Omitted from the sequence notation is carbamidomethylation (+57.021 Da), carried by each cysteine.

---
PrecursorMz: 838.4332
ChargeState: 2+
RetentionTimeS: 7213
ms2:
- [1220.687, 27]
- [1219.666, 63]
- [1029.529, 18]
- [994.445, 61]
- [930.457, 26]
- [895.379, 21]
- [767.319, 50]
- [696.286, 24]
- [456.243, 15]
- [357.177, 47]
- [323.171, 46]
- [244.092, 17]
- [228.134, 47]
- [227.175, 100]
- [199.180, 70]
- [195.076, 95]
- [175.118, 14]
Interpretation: ILLNEVVQAGDM[Oxidation]TEK (0.90)
Chemical formula: C71H122N18O26S | Precursor mass error: +1.2 ppm | Intensity explained: 61% | From protein: NAD-specific glutamate dehydrogenase (gdhB, Q9HZE0) | Location: 1181-1195 | Order taken from the database: L3-V6, G10-K15
Ions assigned: 227.175 b2 | 199.180 a2 | 994.445 y9 | 767.319 y7 | 357.177 internal-LNE | 228.134 internal-LN | 696.286 y6 | 895.379 y8 | 244.092 internal-NE | 456.243 internal-LNEV

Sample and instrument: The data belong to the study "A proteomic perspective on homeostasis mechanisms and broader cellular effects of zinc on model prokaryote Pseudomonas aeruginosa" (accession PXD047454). The analysed material came from Pseudomonas aeruginosa PAO1. Recorded for this sample: material: cells; medium: M9 minimal medium; time: 16 h (mid-log phase). The protease here was trypsin. Acquisition was done on Q Exactive.